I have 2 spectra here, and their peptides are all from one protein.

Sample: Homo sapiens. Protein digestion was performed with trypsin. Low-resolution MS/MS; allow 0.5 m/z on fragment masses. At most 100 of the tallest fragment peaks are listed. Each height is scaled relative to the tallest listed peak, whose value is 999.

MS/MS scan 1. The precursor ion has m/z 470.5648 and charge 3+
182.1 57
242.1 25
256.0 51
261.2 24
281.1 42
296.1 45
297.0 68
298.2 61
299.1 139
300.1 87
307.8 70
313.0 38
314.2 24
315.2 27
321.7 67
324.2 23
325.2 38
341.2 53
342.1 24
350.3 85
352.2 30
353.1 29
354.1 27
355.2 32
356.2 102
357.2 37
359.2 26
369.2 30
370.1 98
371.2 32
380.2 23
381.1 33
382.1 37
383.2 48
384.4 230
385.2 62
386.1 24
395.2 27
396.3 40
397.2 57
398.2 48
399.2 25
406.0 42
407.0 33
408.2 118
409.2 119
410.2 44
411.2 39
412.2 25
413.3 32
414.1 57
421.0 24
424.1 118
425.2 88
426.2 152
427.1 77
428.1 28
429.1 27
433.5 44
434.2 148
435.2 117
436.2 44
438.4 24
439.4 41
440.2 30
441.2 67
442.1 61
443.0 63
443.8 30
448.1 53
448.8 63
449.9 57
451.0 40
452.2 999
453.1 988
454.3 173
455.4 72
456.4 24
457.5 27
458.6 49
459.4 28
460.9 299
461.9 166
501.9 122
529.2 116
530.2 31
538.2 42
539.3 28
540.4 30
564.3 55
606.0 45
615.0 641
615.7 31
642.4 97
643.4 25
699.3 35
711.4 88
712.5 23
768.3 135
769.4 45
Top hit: NREELGFRPEY
P(correct): 0.99
Fragment assignments:
ion	m/z
y1	182.1
b6^2+	350.3
y5^2+	356.2
y3	408.2
b7^2+	424.1
b8^2+	501.9
b4	529.2
b4 iso1	530.2
y4	564.3
b10^2+	615.0
b5	642.4
b5 iso1	643.4
b6	699.3
y5	711.4
y5 iso1	712.5
y6	768.3
y6 iso1	769.4

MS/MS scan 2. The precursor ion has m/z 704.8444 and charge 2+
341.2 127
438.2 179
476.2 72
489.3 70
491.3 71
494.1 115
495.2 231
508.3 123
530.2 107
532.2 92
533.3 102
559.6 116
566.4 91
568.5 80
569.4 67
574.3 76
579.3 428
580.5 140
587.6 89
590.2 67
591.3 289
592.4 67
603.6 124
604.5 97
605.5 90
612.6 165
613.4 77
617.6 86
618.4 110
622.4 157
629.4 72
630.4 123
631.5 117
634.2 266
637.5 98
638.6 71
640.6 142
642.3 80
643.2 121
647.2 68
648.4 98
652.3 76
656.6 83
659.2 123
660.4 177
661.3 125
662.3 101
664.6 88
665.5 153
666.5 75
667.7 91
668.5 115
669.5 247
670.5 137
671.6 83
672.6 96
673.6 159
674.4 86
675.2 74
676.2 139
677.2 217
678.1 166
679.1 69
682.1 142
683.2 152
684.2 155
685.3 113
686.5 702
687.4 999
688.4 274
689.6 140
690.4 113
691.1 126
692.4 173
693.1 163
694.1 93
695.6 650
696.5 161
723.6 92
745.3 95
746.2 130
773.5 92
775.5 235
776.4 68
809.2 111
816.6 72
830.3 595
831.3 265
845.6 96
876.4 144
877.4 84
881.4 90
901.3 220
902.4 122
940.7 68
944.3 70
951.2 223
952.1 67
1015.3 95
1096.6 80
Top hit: IAPPEAPVTGYM(+15.99)F
P(correct): 0.99
Fragment assignments:
ion	m/z
y3	476.2
b5-17	491.3
b5	508.3
y4	533.3
b6	579.3
b6 iso1	580.5
y5	634.2
prec-18^2+	695.6
b8	775.5
b8 iso1	776.4
y7	830.3
y7 iso1	831.3
b9	876.4
b9 iso1	877.4
y8	901.3
y8 iso1	902.4
b11	1096.6

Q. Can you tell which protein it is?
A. Poly [ADP-ribose] polymerase 1 (PARP1, P09874).

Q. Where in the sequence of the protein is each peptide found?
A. NREELGFRPEY (166-176), IAPPEAPVTGYMF (879-891).

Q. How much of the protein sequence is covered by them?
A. 2% (24 of 1014 residues).